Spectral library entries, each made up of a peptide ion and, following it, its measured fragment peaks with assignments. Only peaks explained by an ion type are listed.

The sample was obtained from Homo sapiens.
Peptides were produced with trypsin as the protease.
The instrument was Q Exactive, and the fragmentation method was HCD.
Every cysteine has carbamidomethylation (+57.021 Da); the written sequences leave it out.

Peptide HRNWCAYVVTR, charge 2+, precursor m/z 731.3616
175.119 (100) y_1 | 1168.558 (66) y_9 | 277.141 (65) b_2-NH3 | 1054.513 (32) y_8 | 294.167 (29) b_2
259.141 (28) y_2-NH3 | 494.715 (26) b_7^2+ | 868.425 (25) y_7 | 158.092 (24) y_1-NH3 | 722.851 (22) prec-NH3^2+
1059.500 (22) a_8 | 1307.627 (21) y_10-NH3 | 358.210 (19) y_3-NH3 | 988.422 (18) b_7 | 413.182 (18) b_6^2+
1151.525 (17) y_9-NH3 | 1087.496 (16) b_8 | 1158.564 (16) a_9 | 708.401 (15) y_6 | 825.361 (14) b_6
637.365 (13) y_5 | 971.392 (12) b_7-NH3 | 276.165 (8) y_2 | 1186.551 (8) b_9 | 662.836 (7) y_10^2+
377.663 (6) b_5^2+ | 391.185 (6) b_3-NH3 | 375.235 (6) y_3 | 544.244 (6) b_8^2+ | 157.108 (5) y_1-H2O
201.122 (5) internal VT | 594.282 (5) b_4 | 1269.586 (5) b_10-H2O
Confidence: very high, 99%

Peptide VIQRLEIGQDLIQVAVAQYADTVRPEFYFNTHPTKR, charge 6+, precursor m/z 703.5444
501.314 (100) y_4 | 1152.639 (76) b_10 | 739.444 (75) b_6 | 185.165 (60) a_2 | 175.119 (59) y_1
852.530 (49) b_7 | 143.118 (40) internal IG-CO | 1265.723 (40) b_11 | 171.112 (39) internal IG | 301.114 (39) internal GQD
1121.557 (38) y_18^2+ | 200.103 (35) internal AQ | 1040.025 (32) y_17^2+ | 576.824 (30) b_10^2+ | 242.150 (30) internal IQ
299.171 (25) internal IGQ | 213.159 (25) b_2 | 414.198 (24) internal IGQD | 638.374 (22) y_5 | 946.992 (21) y_15^2+
183.112 (19) internal TV-H2O | 1378.803 (17) b_12 | 633.362 (16) b_11^2+ | 201.123 (15) internal TV | 200.139 (14) internal QV-CO
1221.115 (14) y_20^2+ | 909.557 (13) b_8 | 1536.759 (13) y_12 | 228.133 (12) internal QV | 484.288 (12) y_4-NH3
363.167 (12) internal AQY | 341.218 (12) b_3 | 1000.534 (10) y_8 | 711.449 (10) a_6 | 1004.509 (10) y_16^2+
610.404 (10) b_5 | 229.118 (9) internal DL | 186.088 (9) internal GQ | 319.690 (9) y_5^2+ | 270.181 (8) internal VAV
1177.077 (8) y_19-NH3^2+ | 497.320 (8) b_4 | 500.772 (8) y_8^2+ | 199.181 (8) internal LI-CO | 244.092 (7) internal QD
264.134 (7) internal QY-CO | 693.686 (7) y_17^3+ | 1306.158 (7) y_22^2+ | 227.103 (7) internal PE | 1037.620 (7) b_9
327.203 (4) internal PTK | 404.264 (4) y_3 | 689.905 (4) b_12^2+ | 227.175 (4) internal LI | 199.108 (4) internal PT
292.130 (4) internal QY | 483.304 (4) y_4-H2O | 814.409 (4) y_20^3+ | 398.249 (4) internal IQR | 1113.053 (4) y_18-NH3^2+
Confidence: very high, 99%

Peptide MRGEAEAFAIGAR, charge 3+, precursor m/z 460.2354
674.297 (100) b_6 | 175.119 (58) y_1 | 303.176 (50) y_3 | 416.262 (48) y_4 | 634.368 (45) y_6
373.175 (41) b_7^2+ | 646.297 (40) a_6 | 745.333 (38) b_7 | 487.298 (34) y_5
Confidence: very high, 99%